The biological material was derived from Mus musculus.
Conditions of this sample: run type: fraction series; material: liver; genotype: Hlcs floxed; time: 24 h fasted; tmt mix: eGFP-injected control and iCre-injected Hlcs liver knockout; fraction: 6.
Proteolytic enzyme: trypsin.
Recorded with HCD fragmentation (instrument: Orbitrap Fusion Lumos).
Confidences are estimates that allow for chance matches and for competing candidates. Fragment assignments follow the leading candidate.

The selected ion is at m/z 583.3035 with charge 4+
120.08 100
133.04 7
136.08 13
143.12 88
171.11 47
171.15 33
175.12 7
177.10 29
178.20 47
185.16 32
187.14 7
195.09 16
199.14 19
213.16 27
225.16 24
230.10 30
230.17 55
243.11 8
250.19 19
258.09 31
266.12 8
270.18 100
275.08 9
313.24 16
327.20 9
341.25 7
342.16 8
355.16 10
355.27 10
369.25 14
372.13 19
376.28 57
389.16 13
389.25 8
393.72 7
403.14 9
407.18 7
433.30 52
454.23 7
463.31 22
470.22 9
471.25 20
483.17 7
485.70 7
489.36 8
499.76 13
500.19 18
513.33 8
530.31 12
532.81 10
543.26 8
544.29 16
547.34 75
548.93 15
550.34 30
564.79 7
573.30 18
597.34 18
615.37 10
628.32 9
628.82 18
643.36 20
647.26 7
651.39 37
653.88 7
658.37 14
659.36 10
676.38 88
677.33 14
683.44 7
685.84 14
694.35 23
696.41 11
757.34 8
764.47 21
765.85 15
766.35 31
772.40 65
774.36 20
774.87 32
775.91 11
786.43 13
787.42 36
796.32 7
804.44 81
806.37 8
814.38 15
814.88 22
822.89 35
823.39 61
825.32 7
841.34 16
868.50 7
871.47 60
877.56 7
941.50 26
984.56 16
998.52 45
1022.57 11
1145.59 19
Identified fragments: 376.28 (y1 +K[TMT6plex]) | 433.30 (y2 +G) | 547.34 (y3 +N) | 676.38 (y4 +E) | 804.44 (y5 +Q) | 941.50 (y6 +H) | 471.25 (y6++) | 998.52 (y7 +G) | 499.76 (y7++) | 1145.59 (y8 +F) | 573.30 (y8++) | 694.35 (y10++ +NQ) | 774.36 (y11++ +C[Carbamidomethyl]) | 822.89 (y12++ +P) | 548.93 (y12+++) | 171.11 (b2 +GL) | 270.18 (b3 +V) | 369.25 (b4 +V) | 530.31 (y3-NH3) | 658.37 (y4-H2O) | 659.36 (y4-NH3) | 786.43 (y5-H2O) | 787.42 (y5-NH3) | 393.72 (y5-H2O++) | 564.79 (y8-NH3++) | 628.32 (y9-H2O++) | 628.82 (y9-NH3++) | 685.84 (y10-NH3++) | 765.85 (y11-NH3++) | 814.38 (y12-NH3++) | 143.12 (a2) | 341.25 (a4) | 171.15 (internal VV-CO) | 185.16 (internal LV-CO) | 195.09 (internal GH) | 199.14 (internal VV) | 213.16 (internal LV) | 230.10 (internal PC[Carbamidomethyl]-CO) | 243.11 (internal NQ) | 258.09 (internal PC[Carbamidomethyl]) | 266.12 (internal HQ) | 275.08 (internal C[Carbamidomethyl]N) | 342.16 (internal FGH) | 372.13 (internal PC[Carbamidomethyl]N) | 403.14 (internal C[Carbamidomethyl]NQ) | 470.22 (internal QFGH) | 500.19 (internal PC[Carbamidomethyl]NQ) | 647.26 (internal PC[Carbamidomethyl]NQF) | 120.08 (immonium F) | 133.04 (immonium C(cam)) | 230.17 (cleaved tag) | 774.87 (y11++ 13C) | 814.88 (y12-NH3++ 13C) | 823.39 (y12++ 13C)
Leading candidate: GLVVLGFPC[Carbamidomethyl]NQFGHQENGK[TMT6plex] (99%)
Chemical formula: C101[13C]4H161N28[15N]O29S | Theoretical neutral mass: 2329.1840 Da | Error: +0.4 ppm | Cleavages seen: 14 of 18 | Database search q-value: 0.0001 | Protein match: Glutathione peroxidase 1 (Gpx1, P11352) | Position in protein: 68-86 | Protein's organism: Mus musculus | Residues whose order the peaks leave open: G1-L2, L5-F7, N10-Q11